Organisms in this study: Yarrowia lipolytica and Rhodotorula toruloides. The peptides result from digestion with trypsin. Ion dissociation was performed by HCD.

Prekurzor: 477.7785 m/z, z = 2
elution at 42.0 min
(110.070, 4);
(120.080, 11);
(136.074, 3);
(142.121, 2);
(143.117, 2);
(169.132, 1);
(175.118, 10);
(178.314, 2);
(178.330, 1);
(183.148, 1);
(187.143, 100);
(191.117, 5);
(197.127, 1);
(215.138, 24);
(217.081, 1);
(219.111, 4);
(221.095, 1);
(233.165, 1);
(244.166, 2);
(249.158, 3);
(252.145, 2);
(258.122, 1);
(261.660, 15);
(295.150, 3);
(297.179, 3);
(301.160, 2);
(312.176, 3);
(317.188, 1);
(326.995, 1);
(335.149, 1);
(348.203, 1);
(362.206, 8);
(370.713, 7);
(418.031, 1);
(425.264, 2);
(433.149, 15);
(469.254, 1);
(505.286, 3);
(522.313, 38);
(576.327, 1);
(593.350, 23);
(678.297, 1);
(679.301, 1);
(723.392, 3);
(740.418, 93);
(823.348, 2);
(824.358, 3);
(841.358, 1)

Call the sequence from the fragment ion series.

Since the precursor at m/z 477.7785 has charge 2+, its neutral mass is 953.542 Da.

y series read C-terminus first; origin at water plus a proton (19.018):
y1 175.118: +156.100 = R
y2 312.176: +137.058 = H
y3 425.264: +113.088 = L/I
y4 522.313: +97.049 = P
y5 593.350: +71.037 = A
y6 740.418: +147.068 = F
Step from the final y ion to the whole peptide (MH+): 214.13 = a gap that could be L/I + T

Starting from a proton (1.007), the b series reads from the N-terminus:
b2 215.138: +214.131 = a gap that could be L/I + T
b3 362.206: +147.068 = F

Combined: {214.131}FAPLHR. These steps give only the mass of each gap. Each L may be isoleucine.

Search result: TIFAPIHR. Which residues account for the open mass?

The gap of 214.131 is TI, calculated 214.132.
Its calculated mass is 953.545 Da, and the precursor gives 953.542.

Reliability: confident
Peak annotations:
immonium H: 110.070
immonium F: 120.080
y1: 175.118
a2: 187.143
internal FA-CO: 191.117
b2-H2O: 197.127
b2: 215.138
internal FA: 219.111
y4++: 261.660
y2-NH3: 295.150
y5++: 297.179
y2: 312.176
internal PIH: 348.203
b3: 362.206
y6++: 370.713
y3: 425.264
y4-NH3: 505.286
y4: 522.313
y5-NH3: 576.327
y5: 593.350
y6-NH3: 723.392
y6: 740.418